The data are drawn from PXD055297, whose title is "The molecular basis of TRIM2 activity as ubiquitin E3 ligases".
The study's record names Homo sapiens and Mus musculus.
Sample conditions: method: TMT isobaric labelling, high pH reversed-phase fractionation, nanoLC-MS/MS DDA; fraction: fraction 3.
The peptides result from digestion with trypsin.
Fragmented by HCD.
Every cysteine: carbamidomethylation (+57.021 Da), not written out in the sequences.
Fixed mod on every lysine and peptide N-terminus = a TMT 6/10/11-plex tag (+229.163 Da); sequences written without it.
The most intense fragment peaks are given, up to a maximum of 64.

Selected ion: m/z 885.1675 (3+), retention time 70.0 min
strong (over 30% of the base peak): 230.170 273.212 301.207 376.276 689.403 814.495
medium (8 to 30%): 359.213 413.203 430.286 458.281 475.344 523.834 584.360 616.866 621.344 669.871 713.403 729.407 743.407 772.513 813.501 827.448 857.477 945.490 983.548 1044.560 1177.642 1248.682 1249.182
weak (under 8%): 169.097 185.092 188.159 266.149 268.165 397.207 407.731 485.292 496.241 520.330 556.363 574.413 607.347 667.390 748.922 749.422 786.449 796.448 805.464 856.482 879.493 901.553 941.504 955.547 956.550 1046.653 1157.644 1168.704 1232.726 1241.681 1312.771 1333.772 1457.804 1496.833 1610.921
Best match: APSVETMVLYTGEKPSEK
Confidence: high
Modifications: only the fixed ones; Monoisotopic mass: 2652.4653 Da; Precursor error: +5.8 ppm; Intensity explained: 48%; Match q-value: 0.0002; Protein match: Large ribosomal subunit protein bL32m (Mrpl32, Q9DCI9); Location: 150-167; Neutral mass: 2652.481 Da; Stretches of unproven order: P2-S3, T6-M7, G12-E13, P15-E17
Peak labels: 230.170 cleaved tag, 273.212 a(1), 301.207 b(1), 376.276 y(1), 413.203 internal-PSVE, 485.292 b(3), 523.834 y(5)^2, 556.363 a(4), 584.360 b(4), 616.866 y(7)^2, 667.390 y(8)^2, 689.403 y(4), 713.403 b(5), 748.922 y(9)^2, 749.422 y(9)^2+i, 805.464 y(10)^2, 879.493 precursor-NH3^3, 945.490 b(7), 1044.560 b(8), 1046.653 y(5), 1157.644 b(9), 1232.726 y(7), 1333.772 y(8), 1496.833 y(9)
Another precursor seems to contribute: EVPMVAVPPVGSK [z=2] - 458.281 b(2), 520.330 y(3), 813.501 y(6), 856.482 b(6), 955.547 b(7)